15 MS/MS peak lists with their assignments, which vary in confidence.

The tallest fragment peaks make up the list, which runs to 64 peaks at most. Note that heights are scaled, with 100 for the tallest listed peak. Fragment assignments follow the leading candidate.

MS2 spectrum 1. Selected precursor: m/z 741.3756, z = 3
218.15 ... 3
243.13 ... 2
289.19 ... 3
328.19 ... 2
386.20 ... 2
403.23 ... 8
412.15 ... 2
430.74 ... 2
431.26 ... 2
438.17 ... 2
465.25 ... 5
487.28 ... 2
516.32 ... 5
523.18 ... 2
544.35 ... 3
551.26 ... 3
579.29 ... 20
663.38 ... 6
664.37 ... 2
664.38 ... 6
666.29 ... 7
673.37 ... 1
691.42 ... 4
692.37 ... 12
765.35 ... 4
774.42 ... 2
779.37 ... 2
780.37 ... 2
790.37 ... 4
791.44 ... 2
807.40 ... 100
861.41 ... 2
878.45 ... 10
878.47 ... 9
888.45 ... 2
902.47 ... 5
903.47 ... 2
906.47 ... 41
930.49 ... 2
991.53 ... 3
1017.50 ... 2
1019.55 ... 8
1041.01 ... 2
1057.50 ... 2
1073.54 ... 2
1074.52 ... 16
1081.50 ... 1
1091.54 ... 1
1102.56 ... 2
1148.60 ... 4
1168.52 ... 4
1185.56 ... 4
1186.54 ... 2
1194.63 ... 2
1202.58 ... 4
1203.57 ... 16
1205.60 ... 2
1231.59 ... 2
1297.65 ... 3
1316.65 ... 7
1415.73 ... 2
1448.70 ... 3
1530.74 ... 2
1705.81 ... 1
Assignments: no ion series assigned
Suggested sequence: no peptide assigned
Neutral mass: 2221.105 Da

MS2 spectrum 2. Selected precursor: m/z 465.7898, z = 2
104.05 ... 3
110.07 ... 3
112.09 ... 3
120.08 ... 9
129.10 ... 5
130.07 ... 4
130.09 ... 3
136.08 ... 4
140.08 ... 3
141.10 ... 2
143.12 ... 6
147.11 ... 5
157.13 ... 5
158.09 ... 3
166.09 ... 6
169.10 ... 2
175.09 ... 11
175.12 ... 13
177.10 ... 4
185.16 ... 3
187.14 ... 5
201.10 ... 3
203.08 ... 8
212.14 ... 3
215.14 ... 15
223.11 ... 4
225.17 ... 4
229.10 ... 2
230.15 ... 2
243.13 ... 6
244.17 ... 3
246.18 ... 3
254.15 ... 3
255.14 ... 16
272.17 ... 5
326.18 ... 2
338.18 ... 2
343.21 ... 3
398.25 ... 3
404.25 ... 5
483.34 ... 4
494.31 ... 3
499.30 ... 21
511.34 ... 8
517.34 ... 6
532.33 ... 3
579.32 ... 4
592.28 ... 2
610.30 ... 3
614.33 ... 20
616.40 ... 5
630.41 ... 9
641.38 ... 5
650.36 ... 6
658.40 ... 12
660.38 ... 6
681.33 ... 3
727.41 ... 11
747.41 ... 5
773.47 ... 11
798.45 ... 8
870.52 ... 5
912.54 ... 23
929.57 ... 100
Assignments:
| m/z | ion |
|---|---|
| 175.12 | y1 |
| 532.33 | y4 |
| 773.47 | y6 |
| 398.25 | b3 |
| 511.34 | b4 |
| 158.09 | y1-17 |
| 494.31 | b4-17 |
| 483.34 | a4 |
| 929.57 | p |
| 104.05 | M immonium |
| 112.09 | R-17 immonium |
Suggested sequence: RQILMLR selected as M+1
Reliability: low
Neutral mass: 929.565 Da (M+1 peak)

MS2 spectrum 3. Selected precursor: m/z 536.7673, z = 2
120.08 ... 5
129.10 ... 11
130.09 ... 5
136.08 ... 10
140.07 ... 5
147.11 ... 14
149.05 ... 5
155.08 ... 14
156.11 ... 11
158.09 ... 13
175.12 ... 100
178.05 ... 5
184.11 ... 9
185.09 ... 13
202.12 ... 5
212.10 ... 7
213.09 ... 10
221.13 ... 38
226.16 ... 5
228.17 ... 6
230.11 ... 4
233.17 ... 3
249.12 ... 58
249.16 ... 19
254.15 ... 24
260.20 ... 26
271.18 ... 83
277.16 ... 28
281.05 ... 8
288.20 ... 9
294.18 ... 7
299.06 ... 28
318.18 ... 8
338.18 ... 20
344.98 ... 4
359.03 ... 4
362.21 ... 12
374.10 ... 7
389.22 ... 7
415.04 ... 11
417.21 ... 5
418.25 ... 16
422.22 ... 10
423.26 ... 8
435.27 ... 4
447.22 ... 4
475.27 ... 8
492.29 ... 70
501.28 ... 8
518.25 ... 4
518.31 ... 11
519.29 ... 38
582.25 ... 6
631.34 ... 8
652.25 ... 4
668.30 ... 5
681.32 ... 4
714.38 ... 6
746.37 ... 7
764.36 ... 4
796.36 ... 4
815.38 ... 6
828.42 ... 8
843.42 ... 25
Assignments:
| m/z | ion |
|---|---|
| 147.11 | y1 |
| 318.18 | y3 |
| 447.22 | y4 |
| 631.34 | y6 |
| 746.37 | y7 |
| 843.42 | y8 |
| 422.22 | y8(2+) |
| 230.11 | b2 |
| 129.10 | y1-18 |
| 130.09 | y1-17 |
| 212.10 | b2-18 |
| 213.09 | b2-17 |
| 202.12 | a2 |
Suggested sequence: QTPDLAENGK
Reliability: high
Monoisotopic mass: 1071.5197 Da
Protein match: Myb-binding protein 1A (Mybbp1a, Q7TPV4)
Protein positions: 528-537
Species: Mus musculus
Neutral mass: 1071.520 Da

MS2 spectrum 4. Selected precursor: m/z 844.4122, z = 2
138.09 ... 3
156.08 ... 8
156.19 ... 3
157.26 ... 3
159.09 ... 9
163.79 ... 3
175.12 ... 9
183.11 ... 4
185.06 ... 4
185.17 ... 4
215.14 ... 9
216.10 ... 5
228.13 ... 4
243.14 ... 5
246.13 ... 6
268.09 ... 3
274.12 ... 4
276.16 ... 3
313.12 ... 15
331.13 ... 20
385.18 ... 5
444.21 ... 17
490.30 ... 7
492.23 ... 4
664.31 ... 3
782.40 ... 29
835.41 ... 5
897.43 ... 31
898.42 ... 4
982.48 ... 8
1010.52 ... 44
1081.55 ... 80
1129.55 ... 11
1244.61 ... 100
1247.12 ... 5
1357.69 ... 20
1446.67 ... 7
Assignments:
| m/z | ion |
|---|---|
| 175.12 | y1 |
| 276.16 | y2 |
| 490.30 | y4 |
| 782.40 | y6 |
| 897.43 | y7 |
| 1010.52 | y8 |
| 1081.55 | y9 |
| 1244.61 | y10 |
| 1357.69 | y11 |
| 331.13 | b3 |
| 444.21 | b4 |
| 185.06 | b2-18 |
| 313.12 | b3-18 |
| 835.41 | p-18(2+) |
| 215.14 | int(TL) |
| 216.10 | int(SQ) |
Suggested sequence: DSQLYALDYETLTR
Reliability: very high
Monoisotopic mass: 1686.8101 Da
Protein match: Small ribosomal subunit protein mS34 (Mrps34, Q9JIK9)
Protein positions: 30-43
Species: Mus musculus
Neutral mass: 1686.810 Da

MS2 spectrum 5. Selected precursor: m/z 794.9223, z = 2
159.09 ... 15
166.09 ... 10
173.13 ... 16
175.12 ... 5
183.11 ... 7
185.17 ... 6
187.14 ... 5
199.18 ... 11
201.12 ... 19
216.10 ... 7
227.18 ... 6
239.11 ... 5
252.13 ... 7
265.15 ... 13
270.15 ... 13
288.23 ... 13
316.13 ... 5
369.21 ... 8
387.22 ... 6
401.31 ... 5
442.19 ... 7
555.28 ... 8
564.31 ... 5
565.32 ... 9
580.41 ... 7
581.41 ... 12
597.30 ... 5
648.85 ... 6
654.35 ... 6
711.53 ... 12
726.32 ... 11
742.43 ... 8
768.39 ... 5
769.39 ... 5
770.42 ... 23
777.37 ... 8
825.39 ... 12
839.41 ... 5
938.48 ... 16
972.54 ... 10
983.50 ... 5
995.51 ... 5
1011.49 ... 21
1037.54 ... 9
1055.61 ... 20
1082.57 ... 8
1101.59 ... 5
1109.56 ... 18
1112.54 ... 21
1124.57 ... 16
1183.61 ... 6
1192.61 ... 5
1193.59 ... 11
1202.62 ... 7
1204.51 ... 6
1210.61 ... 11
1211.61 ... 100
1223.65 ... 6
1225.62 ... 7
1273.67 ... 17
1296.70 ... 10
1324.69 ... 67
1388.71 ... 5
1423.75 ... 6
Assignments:
| m/z | ion |
|---|---|
| 166.09 | y1 |
| 265.15 | y2 |
| 1202.62 | y10 |
| 1388.71 | y12 |
| 201.12 | b2 |
| 387.22 | b4 |
| 770.42 | b7 |
| 1082.57 | b10 |
| 1211.61 | b11 |
| 1324.69 | b12 |
| 1423.75 | b13 |
| 938.48 | y8-18 |
| 183.11 | b2-18 |
| 270.15 | b3-18 |
| 369.21 | b4-18 |
| 1193.59 | b11-18 |
| 597.30 | b11-18(2+) |
| 173.13 | a2 |
| 742.43 | a7 |
| 1183.61 | a11 |
| 1296.70 | a12 |
| 442.19 | int(PSQE) |
Suggested sequence: VTSVVFHPSQELVF
Reliability: very high
Monoisotopic mass: 1587.8297 Da
Protein match: Pre-mRNA-processing factor 19 (Prpf19, Q99KP6)
Protein positions: 267-280
Species: Mus musculus
Neutral mass: 1587.830 Da
Termini: one end was not made by the enzyme

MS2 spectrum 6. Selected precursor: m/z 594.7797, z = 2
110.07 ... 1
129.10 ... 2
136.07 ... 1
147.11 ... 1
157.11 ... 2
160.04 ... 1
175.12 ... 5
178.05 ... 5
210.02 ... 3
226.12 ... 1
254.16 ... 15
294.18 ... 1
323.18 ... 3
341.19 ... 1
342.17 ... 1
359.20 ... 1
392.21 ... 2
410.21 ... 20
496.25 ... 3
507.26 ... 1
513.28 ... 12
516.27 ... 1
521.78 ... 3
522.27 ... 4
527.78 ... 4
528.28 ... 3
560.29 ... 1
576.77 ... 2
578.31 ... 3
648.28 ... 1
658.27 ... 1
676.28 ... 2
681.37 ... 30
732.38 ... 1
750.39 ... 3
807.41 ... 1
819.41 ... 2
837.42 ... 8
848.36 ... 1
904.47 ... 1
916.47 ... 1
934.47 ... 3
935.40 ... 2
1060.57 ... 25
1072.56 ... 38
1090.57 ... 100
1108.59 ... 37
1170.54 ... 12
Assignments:
| m/z | ion |
|---|---|
| 175.12 | y1 |
| 359.20 | y3 |
| 513.28 | y5 |
| 681.37 | y7 |
| 848.36 | y8 |
| 935.40 | y9 |
| 254.16 | b2 |
| 341.19 | b3 |
| 676.28 | b6 |
| 157.11 | y1-18 |
| 342.17 | y3-17 |
| 496.25 | y5-17 |
| 750.39 | y8-98 |
| 837.42 | y9-98 |
| 934.47 | y10-98 |
| 323.18 | b3-18 |
| 410.21 | b4-98 |
| 507.26 | b5-98 |
| 578.31 | b6-98 |
| 658.27 | b6-18 |
| 732.38 | b8-98 |
| 916.47 | b10-98 |
| 648.28 | a6 |
| 226.12 | int(APG) |
Suggested sequence: RPSS[Phospho]PAPGPSR
Reliability: very high
Monoisotopic mass: 1187.5448 Da
Protein match: Histone H3-like centromeric protein A (Cenpa, O35216)
Protein positions: 13-23
Species: Mus musculus
Neutral mass: 1187.545 Da

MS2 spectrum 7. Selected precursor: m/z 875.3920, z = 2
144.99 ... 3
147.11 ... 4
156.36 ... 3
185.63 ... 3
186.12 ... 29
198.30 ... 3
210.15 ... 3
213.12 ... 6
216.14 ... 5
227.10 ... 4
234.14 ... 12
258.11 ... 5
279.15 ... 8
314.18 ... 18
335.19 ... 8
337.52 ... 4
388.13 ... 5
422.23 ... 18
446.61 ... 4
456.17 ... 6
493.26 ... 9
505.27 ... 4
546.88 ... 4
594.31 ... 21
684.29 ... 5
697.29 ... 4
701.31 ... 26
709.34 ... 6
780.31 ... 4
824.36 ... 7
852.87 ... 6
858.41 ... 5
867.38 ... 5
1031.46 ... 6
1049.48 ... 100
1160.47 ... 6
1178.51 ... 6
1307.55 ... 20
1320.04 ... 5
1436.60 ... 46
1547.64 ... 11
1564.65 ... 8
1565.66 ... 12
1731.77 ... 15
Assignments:
| m/z | ion |
|---|---|
| 147.11 | y1 |
| 234.14 | y2 |
| 335.19 | y3 |
| 422.23 | y4 |
| 493.26 | y5 |
| 594.31 | y6 |
| 709.34 | y7 |
| 824.36 | y8 |
| 1049.48 | y10 |
| 1178.51 | y11 |
| 1307.55 | y12 |
| 1436.60 | y13 |
| 1564.65 | y14 |
| 186.12 | b1 |
| 314.18 | b2 |
| 701.31 | b5 |
| 216.14 | y2-18 |
| 1031.46 | y10-18 |
| 1547.64 | y14-17 |
| 684.29 | b5-17 |
| 227.10 | int(EP) |
| 258.11 | int(QE) |
| 388.13 | int(EEE) |
| 456.17 | int(PQDD) |
Suggested sequence: [Carbamidomethyl]-KQEEEPQDDTASTSK
Reliability: high
Monoisotopic mass: 1748.7701 Da
Protein match: Nucleolar RNA helicase 2 (Ddx21, Q9JIK5)
Protein positions: 78-92
Species: Mus musculus
Neutral mass: 1748.769 Da

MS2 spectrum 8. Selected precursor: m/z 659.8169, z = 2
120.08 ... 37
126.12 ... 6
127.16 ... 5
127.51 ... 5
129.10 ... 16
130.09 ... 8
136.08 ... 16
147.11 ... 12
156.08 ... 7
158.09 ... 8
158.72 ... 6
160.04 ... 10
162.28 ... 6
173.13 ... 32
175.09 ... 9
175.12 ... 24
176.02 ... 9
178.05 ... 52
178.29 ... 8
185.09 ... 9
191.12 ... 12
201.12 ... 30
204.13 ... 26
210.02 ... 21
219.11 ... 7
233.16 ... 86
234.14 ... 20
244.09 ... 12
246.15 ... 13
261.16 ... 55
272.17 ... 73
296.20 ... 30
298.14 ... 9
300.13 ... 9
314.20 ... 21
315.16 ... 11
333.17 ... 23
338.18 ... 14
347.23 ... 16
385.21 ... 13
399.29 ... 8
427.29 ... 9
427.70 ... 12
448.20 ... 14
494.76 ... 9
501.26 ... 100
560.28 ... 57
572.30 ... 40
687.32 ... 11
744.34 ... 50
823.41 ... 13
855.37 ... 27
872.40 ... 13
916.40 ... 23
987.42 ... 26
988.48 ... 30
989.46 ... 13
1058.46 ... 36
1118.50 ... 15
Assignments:
| m/z | ion |
|---|---|
| 147.11 | y1 |
| 333.17 | y2 |
| 501.26 | y4 |
| 572.30 | y5 |
| 687.32 | y6 |
| 744.34 | y7 |
| 872.40 | y8 |
| 987.42 | y9 |
| 1058.46 | y10 |
| 261.16 | b2 |
| 129.10 | y1-18 |
| 130.09 | y1-17 |
| 315.16 | y2-18 |
| 855.37 | y8-17 |
| 427.70 | y8-18(2+) |
| 233.16 | a2 |
| 191.12 | int(FA-28) |
| 219.11 | int(FA) |
| 244.09 | int(DQ) |
| 120.08 | F immonium |
Suggested sequence: LFADQGDAPAE[Carbamidomethyl]K
Reliability: moderate
Neutral mass: 1317.619 Da

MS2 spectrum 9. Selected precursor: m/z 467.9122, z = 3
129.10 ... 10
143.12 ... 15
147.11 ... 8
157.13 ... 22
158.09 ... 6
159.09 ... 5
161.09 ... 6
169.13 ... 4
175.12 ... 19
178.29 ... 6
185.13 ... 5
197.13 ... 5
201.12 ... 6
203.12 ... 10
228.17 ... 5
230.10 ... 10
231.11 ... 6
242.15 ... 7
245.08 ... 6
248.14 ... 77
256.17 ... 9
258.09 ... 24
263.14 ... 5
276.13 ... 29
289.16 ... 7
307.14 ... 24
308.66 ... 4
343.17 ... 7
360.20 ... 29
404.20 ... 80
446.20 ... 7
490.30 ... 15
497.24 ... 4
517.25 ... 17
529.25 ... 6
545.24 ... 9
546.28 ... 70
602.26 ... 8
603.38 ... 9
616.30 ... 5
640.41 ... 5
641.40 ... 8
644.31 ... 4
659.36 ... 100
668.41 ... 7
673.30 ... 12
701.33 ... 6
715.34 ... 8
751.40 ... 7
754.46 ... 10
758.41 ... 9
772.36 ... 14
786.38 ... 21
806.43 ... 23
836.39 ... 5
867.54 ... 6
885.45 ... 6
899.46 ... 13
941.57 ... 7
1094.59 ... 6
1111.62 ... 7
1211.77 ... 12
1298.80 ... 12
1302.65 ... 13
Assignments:
| m/z | ion |
|---|---|
| 147.11 | y1 |
| 307.14 | y2 |
| 404.20 | y3 |
| 758.41 | y7 |
| 616.30 | y12(2+) |
| 1302.65 | y13 |
| 545.24 | b6 |
| 644.31 | b7 |
| 701.33 | b8 |
| 772.36 | b9 |
| 885.45 | b10 |
| 129.10 | y1-18 |
| 143.12 | a2 |
| 517.25 | a6 |
| 242.15 | int(GAL) |
Suggested sequence: VADGMAVGALLPC[Carbamidomethyl]K
Reliability: moderate
Neutral mass: 1400.715 Da

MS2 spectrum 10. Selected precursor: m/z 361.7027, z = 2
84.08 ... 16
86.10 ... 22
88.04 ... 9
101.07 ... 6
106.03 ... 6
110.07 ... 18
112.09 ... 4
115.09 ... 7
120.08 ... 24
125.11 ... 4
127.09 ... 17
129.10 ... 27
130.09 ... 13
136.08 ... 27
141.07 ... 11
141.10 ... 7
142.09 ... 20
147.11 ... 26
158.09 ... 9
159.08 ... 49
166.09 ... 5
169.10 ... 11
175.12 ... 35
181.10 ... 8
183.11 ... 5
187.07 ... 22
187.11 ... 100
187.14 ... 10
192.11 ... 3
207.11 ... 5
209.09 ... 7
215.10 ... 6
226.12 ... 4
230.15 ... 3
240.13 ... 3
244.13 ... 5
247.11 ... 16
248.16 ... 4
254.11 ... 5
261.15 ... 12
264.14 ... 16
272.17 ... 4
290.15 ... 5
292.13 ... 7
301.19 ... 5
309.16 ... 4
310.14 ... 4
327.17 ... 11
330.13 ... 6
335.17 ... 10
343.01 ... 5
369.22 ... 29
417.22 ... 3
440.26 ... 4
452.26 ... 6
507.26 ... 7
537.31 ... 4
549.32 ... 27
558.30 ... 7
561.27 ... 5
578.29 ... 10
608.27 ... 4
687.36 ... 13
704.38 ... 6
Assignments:
| m/z | ion |
|---|---|
| 175.12 | y1 |
| 272.17 | y2 |
| 369.22 | y3 |
| 440.26 | y4 |
| 537.31 | y5 |
| 158.09 | y1-17 |
| 264.14 | b3-18 |
| 335.17 | b4-18 |
| 112.09 | R-17 immonium |
Suggested sequence: SPPAPPR selected as M+1
Reliability: moderate
Neutral mass: 721.391 Da (M+1 peak)

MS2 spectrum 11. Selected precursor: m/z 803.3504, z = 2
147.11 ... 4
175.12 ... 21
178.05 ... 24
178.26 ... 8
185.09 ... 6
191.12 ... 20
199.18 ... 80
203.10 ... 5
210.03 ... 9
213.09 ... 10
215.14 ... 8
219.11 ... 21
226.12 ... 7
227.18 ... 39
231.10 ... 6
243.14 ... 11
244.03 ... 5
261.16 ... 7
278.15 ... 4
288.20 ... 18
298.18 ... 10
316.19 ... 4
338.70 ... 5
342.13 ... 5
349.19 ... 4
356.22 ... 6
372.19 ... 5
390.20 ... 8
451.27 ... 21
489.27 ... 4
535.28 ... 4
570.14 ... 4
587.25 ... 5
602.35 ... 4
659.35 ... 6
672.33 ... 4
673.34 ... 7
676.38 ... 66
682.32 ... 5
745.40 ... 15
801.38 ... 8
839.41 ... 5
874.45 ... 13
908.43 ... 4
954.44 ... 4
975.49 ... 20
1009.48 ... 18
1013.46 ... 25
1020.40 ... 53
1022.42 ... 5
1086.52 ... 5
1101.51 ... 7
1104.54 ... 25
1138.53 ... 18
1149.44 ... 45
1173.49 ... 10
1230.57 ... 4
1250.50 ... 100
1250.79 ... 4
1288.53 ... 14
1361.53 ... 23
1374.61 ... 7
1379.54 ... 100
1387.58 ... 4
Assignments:
| m/z | ion |
|---|---|
| 147.11 | y1 |
| 278.15 | y2 |
| 349.19 | y3 |
| 535.28 | y4 |
| 672.33 | y5 |
| 801.38 | y6 |
| 1013.46 | y8 |
| 1173.49 | y9 |
| 587.25 | y9(2+) |
| 1288.53 | y10 |
| 1387.58 | y11 |
| 219.11 | b2 |
| 191.12 | a2 |
Suggested sequence: AFVDC[Carbamidomethyl]PDEHWAMK
Reliability: high
Monoisotopic mass: 1604.6752 Da
Protein match: Insulin-like growth factor 2 mRNA-binding protein 1 (Igf2bp1, O88477)
Protein positions: 40-52
Species: Mus musculus
Neutral mass: 1604.686 Da
Termini: one end was not made by the enzyme

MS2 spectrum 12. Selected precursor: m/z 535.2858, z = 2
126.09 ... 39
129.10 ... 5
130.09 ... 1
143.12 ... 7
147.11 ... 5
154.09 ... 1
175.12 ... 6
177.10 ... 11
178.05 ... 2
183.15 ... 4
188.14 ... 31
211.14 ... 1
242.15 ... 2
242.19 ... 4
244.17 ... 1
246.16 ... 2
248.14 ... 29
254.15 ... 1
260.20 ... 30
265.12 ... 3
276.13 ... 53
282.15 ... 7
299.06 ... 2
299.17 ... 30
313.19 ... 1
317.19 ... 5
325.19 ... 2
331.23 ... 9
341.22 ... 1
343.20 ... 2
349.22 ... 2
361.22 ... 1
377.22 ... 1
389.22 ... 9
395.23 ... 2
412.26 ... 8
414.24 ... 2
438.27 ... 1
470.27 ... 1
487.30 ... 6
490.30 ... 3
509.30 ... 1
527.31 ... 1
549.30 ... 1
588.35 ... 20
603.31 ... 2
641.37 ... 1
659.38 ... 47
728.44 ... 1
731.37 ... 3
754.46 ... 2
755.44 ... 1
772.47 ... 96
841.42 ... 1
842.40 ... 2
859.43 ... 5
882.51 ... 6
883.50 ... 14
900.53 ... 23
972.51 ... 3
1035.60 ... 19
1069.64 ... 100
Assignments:
| m/z | ion |
|---|---|
| 175.12 | y1 |
| 603.31 | y5 |
| 731.37 | y6 |
| 859.43 | y7 |
| 972.51 | y8 |
| 211.14 | b2 |
| 841.42 | y7-18 |
| 842.40 | y7-17 |
| 183.15 | a2 |
Suggested sequence: PLQQEELGR
Reliability: moderate
Neutral mass: 1068.557 Da

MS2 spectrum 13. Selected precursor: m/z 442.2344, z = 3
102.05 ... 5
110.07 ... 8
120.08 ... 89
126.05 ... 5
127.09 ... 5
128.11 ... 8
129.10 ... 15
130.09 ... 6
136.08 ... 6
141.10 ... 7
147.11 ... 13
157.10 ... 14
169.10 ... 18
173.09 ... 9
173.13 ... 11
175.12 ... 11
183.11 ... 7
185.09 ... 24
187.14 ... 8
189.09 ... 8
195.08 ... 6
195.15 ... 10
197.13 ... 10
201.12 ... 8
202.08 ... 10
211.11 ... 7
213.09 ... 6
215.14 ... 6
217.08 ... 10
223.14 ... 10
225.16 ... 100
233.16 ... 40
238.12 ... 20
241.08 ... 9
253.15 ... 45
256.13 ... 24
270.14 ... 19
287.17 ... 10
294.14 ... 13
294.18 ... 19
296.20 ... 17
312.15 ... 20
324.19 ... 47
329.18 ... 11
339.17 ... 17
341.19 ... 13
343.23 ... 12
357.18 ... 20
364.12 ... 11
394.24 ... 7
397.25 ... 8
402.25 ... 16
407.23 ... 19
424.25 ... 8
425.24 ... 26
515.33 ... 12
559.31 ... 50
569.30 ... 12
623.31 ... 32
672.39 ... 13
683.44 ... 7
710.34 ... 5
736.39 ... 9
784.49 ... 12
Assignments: no ion series assigned
Suggested sequence: no peptide assigned
Neutral mass: 1323.681 Da

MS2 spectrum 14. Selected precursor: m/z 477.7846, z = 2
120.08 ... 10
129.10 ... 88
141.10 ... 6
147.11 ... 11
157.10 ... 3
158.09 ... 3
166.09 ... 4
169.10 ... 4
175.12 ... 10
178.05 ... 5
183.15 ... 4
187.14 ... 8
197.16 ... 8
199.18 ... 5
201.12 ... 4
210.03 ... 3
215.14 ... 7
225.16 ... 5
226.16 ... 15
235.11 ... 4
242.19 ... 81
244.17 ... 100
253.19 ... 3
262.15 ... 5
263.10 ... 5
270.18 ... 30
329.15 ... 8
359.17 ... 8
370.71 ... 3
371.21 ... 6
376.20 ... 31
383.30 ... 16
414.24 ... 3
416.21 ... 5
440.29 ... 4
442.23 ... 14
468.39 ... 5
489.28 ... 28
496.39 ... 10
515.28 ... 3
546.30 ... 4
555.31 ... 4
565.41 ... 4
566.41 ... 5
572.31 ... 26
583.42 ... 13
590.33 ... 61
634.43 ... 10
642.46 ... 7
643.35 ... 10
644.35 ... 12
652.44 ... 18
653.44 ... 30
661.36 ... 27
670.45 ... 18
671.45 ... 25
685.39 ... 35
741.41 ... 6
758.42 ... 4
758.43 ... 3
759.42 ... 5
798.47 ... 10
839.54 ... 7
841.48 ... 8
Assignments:
| m/z | ion |
|---|---|
| 147.11 | y1 |
| 244.17 | y2 |
| 416.21 | y4 |
| 515.28 | y5 |
| 572.31 | y6 |
| 685.39 | y7 |
| 798.47 | y8 |
| 157.10 | b1 |
| 270.18 | b2 |
| 440.29 | b4 |
| 226.16 | y2-18 |
| 129.10 | a1 |
| 242.19 | a2 |
| 329.15 | int(GVGD) |
Suggested sequence: [Carbamidomethyl]-VLLGVGDPK
Reliability: high
Monoisotopic mass: 953.5546 Da
Protein match: Nucleolar protein 56 (Nop56, Q9D6Z1)
Protein positions: 91-99
Species: Mus musculus
Neutral mass: 953.555 Da

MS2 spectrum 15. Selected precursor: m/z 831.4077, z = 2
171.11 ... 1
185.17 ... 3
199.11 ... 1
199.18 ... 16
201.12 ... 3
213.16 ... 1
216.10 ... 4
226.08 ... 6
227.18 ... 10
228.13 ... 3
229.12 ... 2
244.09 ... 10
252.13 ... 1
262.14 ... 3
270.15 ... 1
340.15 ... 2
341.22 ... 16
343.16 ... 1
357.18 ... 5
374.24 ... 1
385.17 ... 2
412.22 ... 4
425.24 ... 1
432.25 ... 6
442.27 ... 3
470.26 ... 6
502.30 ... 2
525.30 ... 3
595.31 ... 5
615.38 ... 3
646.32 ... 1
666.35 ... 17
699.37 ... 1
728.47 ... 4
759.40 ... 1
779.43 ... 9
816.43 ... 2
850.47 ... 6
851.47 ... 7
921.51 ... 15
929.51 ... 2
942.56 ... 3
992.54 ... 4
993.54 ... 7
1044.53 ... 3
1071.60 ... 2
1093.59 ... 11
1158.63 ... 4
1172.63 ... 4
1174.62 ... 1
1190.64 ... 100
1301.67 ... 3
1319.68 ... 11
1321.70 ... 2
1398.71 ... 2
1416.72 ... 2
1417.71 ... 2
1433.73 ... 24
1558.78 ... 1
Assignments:
| m/z | ion |
|---|---|
| 374.24 | y3 |
| 502.30 | y4 |
| 615.38 | y5 |
| 728.47 | y6 |
| 942.56 | y8 |
| 1071.60 | y9 |
| 1158.63 | y10 |
| 229.12 | b2 |
| 201.12 | a2 |
Suggested sequence: DLN[Deamidated]C[Carbamidomethyl]SEDVLIQNIK
Reliability: moderate
Close rivals: DLNC[Carbamidomethyl]SEDVLIQNIK selected as M+1 [very low]
Protein match: Cell division cycle-associated protein 2 (Cdca2, Q14B71)
Protein positions: 767-780
Species: Mus musculus
Neutral mass: 1660.801 Da

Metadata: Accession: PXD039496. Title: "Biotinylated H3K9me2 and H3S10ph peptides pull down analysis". The sample originates from Mus musculus. Proteins were cut into peptides with trypsin. Mass spectrometer used: Orbitrap Fusion Lumos. Note that fragments of known charge are reported as if singly charged.